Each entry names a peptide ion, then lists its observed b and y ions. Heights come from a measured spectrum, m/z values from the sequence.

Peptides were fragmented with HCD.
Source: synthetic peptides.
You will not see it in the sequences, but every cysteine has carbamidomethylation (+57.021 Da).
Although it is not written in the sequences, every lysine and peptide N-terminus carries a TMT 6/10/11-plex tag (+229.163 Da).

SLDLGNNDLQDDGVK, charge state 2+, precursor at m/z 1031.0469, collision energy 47
317.202 <0.720> [b1],
376.276 <0.430> [y1],
430.286 <0.220> [b2],
475.344 <0.050> [y2],
532.366 <0.250> [y3],
545.313 <1.000> [b3],
647.393 <0.060> [y4],
658.397 <0.070> [b4],
715.419 <0.060> [b5],
762.419 <0.020> [y5],
829.462 <0.040> [b6],
943.505 <0.020> [b7],
1003.562 <0.010> [y7],
1058.532 <0.050> [b8]

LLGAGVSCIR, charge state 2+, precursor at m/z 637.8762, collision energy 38
175.119 <0.700> [y1],
288.203 <0.120> [y2],
343.254 <1.000> [b1],
448.234 <0.030> [y3],
456.338 <0.360> [b2],
513.360 <0.160> [b3],
535.266 <0.080> [y4],
584.397 <0.180> [b4],
634.334 <0.020> [y5],
641.418 <0.530> [b5],
691.356 <0.150> [y6],
740.487 <0.300> [b6],
762.393 <0.130> [y7],
819.414 <0.580> [y8],
827.519 <0.220> [b7],
932.498 <0.740> [y9],
987.549 <0.140> [b8],
1100.634 <0.090> [b9]

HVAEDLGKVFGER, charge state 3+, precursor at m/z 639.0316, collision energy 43
175.119 <0.940> [y1],
184.118 <0.060> [b1^2],
233.652 <0.030> [b2^2],
269.171 <0.050> [b3^2],
304.162 <0.040> [y2],
333.692 <0.030> [b4^2],
361.183 <0.110> [y3],
367.229 <1.000> [b1],
391.206 <0.180> [b5^2],
466.298 <0.390> [b2],
508.251 <0.160> [y4],
511.303 <0.040> [y7^2],
537.335 <0.150> [b3],
567.845 <0.570> [y8^2],
607.320 <0.110> [y5],
625.359 <0.070> [y9^2],
654.887 <0.190> [b8^2],
666.377 <0.130> [b4],
689.880 <0.040> [y10^2],
704.422 <0.030> [b9^2],
725.399 <0.130> [y11^2],
774.933 <0.130> [y12^2],
781.404 <0.310> [b5],
870.988 <0.070> [b12^2],
951.510 <0.050> [b7],
964.578 <0.030> [y6],
1021.599 <0.040> [y7],
1134.683 <0.080> [y8],
1249.710 <0.030> [y9],
1378.753 <0.050> [y10],
1449.790 <0.070> [y11],
1548.858 <0.050> [y12]

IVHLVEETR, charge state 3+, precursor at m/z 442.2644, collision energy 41
175.119 <0.180> [y1],
276.167 <0.310> [y2],
290.194 <0.170> [b3^2],
343.254 <0.740> [b1],
346.736 <0.010> [b4^2],
405.209 <0.090> [y3],
442.323 <1.000> [b2],
534.252 <0.190> [y4],
579.382 <0.250> [b3],
633.320 <0.250> [y5],
746.404 <0.110> [y6],
883.463 <0.010> [y7]

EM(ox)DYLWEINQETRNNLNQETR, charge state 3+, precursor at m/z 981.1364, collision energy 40
175.119 <0.680> [y1],
276.167 <1.000> [y2],
359.213 <0.420> [b1],
405.209 <0.090> [y3],
533.268 <0.130> [y4],
621.275 <0.190> [b3],
623.318 <0.300> [y10^2],
647.311 <0.210> [y5],
687.840 <0.050> [y11^2],
751.869 <0.050> [y12^2],
760.395 <0.120> [y6],
784.339 <0.220> [b4],
808.890 <0.050> [y13^2],
865.432 <0.210> [y14^2],
874.438 <0.170> [y7],
897.423 <0.230> [b5],
929.954 <0.040> [y15^2],
988.481 <0.340> [y8],
1022.993 <0.080> [y16^2],
1079.535 <0.060> [y17^2],
1083.502 <0.090> [b6],
1161.067 <0.290> [y18^2],
1212.544 <0.080> [b7],
1218.581 <0.100> [y19^2],
1325.629 <0.070> [b8]

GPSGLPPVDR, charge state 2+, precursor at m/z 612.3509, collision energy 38
175.119 <1.000> [y1],
287.192 <0.280> [b1],
290.146 <0.040> [y2],
384.244 <0.010> [b2],
389.214 <0.010> [y3],
471.276 <0.060> [b3],
486.267 <0.080> [y4],
528.298 <0.420> [b4],
583.320 <0.340> [y5],
641.382 <0.980> [b5],
696.404 <0.030> [y6],
738.435 <0.030> [b6],
753.425 <0.050> [y7],
840.457 <0.040> [y8],
934.556 <0.040> [b8],
937.510 <0.170> [y9],
1049.583 <0.190> [b9]

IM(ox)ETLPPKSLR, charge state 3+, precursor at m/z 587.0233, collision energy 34
175.119 <1.000> [y1],
288.203 <0.310> [y2],
343.254 <0.400> [b1],
375.235 <0.040> [y3],
463.803 <0.790> [y6^2],
490.290 <0.060> [b2],
520.345 <0.220> [y7^2],
570.869 <0.330> [y8^2],
619.332 <0.100> [b3],
635.390 <0.110> [y9^2],
708.908 <0.210> [y10^2],
720.380 <0.200> [b4],
736.433 <0.110> [b9^2],
792.975 <0.280> [b10^2],
829.546 <0.130> [y5],
833.464 <0.160> [b5],
926.598 <0.320> [y6]

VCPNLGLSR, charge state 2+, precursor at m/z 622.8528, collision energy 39
175.119 <1.000> [y1],
262.151 <0.160> [y2],
329.239 <1.000> [b1],
375.235 <0.050> [y3],
378.722 <0.020> [y7^2],
432.257 <0.200> [y4],
458.737 <0.040> [y8^2],
489.269 <0.970> [b2],
545.341 <0.150> [y5],
586.322 <0.020> [b3],
659.383 <0.060> [y6],
700.365 <0.560> [b4],
756.436 <0.540> [y7],
813.449 <0.180> [b5],
870.471 <0.500> [b6],
916.467 <0.560> [y8],
983.555 <0.110> [b7],
1070.587 <0.140> [b8]

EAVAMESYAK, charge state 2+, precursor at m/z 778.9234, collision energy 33
359.213 <0.690> [b1],
376.276 <0.720> [y1],
430.250 <0.920> [b2],
447.313 <0.410> [y2],
529.318 <1.000> [b3],
600.355 <0.750> [b4],
610.376 <0.270> [y3],
697.408 <0.590> [y4],
731.396 <0.440> [b5],
826.451 <0.390> [y5],
860.439 <0.430> [b6],
947.471 <0.280> [b7],
957.491 <0.540> [y6],
1028.528 <0.880> [y7],
1127.597 <0.370> [y8],
1181.571 <0.260> [b9],
1198.634 <0.480> [y9]

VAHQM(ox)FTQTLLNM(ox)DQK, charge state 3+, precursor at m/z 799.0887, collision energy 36
269.171 <0.091> [b3^2],
329.239 <0.242> [b1],
333.200 <0.667> [b4^2],
376.276 <1.000> [y1],
400.276 <0.273> [b2],
406.718 <0.818> [b5^2],
480.252 <0.364> [b6^2],
504.334 <0.909> [y2],
530.776 <0.303> [b7^2],
537.335 <0.576> [b3],
553.807 <0.151> [y7^2],
594.805 <0.303> [b8^2],
604.331 <0.485> [y8^2],
619.361 <0.424> [y3],
645.329 <0.242> [b9^2],
665.393 <0.394> [b4],
812.429 <0.182> [b5],
880.440 <0.424> [y5],
959.497 <0.182> [b6],
993.524 <0.303> [y6],
1060.545 <0.091> [b7],
1188.603 <0.091> [b8],
1207.655 <0.121> [y8],
1335.714 <0.061> [y9]

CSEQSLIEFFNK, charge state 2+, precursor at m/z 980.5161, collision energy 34
376.276 <1.000> [y1],
390.201 <0.778> [b1],
477.233 <0.222> [b2],
490.319 <0.889> [y2],
606.275 <0.778> [b3],
637.387 <0.778> [y3],
734.334 <0.667> [b4],
784.456 <0.889> [y4],
821.366 <0.667> [b5],
913.498 <0.889> [y5],
934.450 <0.778> [b6],
1026.582 <0.444> [y6],
1047.534 <0.667> [b7],
1139.666 <0.222> [y7],
1176.577 <0.444> [b8],
1226.698 <0.222> [y8],
1323.645 <0.222> [b9],
1354.757 <0.111> [y9],
1470.714 <0.111> [b10]